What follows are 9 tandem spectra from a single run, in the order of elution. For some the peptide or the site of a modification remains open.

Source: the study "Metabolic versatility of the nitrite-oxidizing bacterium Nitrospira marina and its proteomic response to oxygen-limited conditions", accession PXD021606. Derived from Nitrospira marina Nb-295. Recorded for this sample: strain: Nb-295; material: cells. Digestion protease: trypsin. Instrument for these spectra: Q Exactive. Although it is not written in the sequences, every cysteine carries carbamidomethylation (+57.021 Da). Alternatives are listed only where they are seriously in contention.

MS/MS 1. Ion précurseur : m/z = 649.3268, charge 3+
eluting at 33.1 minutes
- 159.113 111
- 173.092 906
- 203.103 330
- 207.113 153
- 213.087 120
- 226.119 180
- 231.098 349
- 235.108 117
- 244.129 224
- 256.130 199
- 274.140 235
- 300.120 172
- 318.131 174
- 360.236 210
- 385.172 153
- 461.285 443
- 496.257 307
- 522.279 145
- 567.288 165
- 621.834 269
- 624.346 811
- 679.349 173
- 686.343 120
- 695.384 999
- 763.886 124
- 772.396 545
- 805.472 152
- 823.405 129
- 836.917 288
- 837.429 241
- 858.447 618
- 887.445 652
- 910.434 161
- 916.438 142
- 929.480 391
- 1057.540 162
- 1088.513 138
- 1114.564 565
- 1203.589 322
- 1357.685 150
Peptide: not identified

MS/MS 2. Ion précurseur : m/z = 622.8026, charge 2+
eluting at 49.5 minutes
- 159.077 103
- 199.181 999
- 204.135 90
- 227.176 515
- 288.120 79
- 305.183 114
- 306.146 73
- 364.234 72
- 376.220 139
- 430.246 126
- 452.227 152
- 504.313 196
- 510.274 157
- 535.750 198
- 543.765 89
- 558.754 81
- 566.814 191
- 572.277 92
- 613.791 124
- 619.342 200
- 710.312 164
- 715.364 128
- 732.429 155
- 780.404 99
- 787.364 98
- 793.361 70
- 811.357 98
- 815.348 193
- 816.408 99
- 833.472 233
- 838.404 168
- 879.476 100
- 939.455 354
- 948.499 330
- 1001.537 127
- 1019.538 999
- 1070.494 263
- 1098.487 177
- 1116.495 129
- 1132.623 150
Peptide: TGFTKEEPWK with a sodium ion in place of a proton (+21.982 Da); the site is not settled
Probability correct: 0.90
Ions assigned: 159.08 b2; 306.15 b3; 430.25 y3; 543.77 y8^2; 572.28 y9^2; 613.79 precursor-18^2; 710.31 y5; 787.36 a7; 815.35 b7; 838.40 y6; 939.46 y7; 1070.49 a9; 1098.49 b9

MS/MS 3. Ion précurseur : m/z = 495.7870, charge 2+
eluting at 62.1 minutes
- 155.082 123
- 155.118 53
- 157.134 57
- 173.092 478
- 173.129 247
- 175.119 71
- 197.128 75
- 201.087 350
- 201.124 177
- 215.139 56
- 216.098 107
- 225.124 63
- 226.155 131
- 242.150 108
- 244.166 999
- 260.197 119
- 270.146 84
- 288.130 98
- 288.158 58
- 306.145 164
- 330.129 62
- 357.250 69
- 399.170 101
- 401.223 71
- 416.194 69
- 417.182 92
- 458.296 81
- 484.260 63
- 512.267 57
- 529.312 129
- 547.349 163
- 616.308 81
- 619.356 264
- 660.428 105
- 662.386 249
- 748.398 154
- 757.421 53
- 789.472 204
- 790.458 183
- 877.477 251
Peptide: AEEISSIIK selected as M+1
Probability correct: 0.98
Modified residues: none | Calculated monoisotopic mass: 988.5441 Da | Backbone bonds with an ion: 4 of 8
Ions assigned: 173.09 a2; 201.09 b2; 260.20 y2; 330.13 b3; 547.35 y5; 660.43 y6; 789.47 y7

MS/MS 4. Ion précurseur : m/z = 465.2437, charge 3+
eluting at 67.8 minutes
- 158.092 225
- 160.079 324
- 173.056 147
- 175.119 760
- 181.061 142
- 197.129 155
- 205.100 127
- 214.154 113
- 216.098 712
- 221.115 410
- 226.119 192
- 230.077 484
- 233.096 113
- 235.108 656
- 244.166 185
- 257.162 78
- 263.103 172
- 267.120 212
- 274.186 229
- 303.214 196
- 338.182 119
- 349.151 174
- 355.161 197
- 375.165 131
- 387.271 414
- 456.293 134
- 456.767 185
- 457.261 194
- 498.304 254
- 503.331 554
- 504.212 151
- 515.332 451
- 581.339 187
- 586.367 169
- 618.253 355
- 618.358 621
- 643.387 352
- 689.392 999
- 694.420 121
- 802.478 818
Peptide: unidentified

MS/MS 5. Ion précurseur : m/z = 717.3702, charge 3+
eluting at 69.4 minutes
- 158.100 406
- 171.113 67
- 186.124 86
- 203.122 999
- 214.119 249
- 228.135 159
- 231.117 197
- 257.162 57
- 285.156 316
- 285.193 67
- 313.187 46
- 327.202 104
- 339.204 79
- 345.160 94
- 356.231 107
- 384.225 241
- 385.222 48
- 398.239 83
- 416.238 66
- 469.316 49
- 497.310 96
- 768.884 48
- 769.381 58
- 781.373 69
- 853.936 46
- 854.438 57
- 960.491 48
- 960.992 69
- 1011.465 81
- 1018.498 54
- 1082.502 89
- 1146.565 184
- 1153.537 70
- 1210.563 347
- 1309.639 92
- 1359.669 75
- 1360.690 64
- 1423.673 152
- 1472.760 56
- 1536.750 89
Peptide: not identified

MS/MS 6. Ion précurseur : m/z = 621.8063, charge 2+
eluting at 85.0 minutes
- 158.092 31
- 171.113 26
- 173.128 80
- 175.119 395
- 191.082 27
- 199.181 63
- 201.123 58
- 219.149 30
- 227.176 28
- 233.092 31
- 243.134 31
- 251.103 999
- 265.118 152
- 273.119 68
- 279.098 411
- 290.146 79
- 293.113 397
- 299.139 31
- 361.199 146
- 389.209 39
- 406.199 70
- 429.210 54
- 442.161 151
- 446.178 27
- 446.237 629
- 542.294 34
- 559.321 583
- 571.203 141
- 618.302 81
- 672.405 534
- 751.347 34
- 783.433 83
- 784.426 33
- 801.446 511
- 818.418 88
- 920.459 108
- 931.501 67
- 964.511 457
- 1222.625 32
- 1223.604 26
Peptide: no confident match

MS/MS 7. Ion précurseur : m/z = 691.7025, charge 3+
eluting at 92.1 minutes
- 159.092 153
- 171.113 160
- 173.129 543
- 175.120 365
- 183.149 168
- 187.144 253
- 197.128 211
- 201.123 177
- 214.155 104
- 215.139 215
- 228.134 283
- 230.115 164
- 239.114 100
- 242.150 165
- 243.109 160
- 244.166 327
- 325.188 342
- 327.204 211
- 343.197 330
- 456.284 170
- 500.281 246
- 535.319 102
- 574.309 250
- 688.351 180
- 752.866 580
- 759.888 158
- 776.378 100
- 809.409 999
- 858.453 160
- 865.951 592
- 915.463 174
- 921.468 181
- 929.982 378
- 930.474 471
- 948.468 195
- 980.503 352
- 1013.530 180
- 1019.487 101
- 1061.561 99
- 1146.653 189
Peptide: ITQLIEQVNPGGQVWNVR with a sodium ion in place of a proton (+21.982 Da) (unlocalised)
Probability correct: 0.90
Ions assigned: 159.09 Imm-W; 175.12 y1; 187.14 a2; 197.13 b2-18; 214.16 int. QL-28; 215.14 b2; 228.13 int. QV; 230.12 int. TQ; 242.15 int. QL; 243.11 int. GGQ; 325.19 b3-18; 343.20 b3; 456.28 b4; 574.31 y4; 752.87 y13^2; 809.41 y14^2; 858.45 y7; 865.95 y15^2; 921.47 y16-17^2; 929.98 y16^2; 980.50 y17^2; 1061.56 b9

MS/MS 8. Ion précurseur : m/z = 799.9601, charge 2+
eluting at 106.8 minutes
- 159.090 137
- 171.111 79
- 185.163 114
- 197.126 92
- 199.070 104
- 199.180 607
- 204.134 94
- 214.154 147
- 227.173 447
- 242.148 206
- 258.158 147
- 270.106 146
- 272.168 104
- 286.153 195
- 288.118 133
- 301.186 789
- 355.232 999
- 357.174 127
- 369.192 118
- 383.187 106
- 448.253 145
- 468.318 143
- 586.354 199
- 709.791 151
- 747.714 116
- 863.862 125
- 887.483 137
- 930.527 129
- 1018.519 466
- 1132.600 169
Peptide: unidentified

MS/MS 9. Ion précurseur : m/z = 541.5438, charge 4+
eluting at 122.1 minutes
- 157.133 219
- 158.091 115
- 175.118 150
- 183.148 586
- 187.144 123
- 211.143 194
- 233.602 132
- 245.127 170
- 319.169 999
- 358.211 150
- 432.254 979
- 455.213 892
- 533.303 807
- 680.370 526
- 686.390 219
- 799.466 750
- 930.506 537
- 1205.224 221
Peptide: no reliable match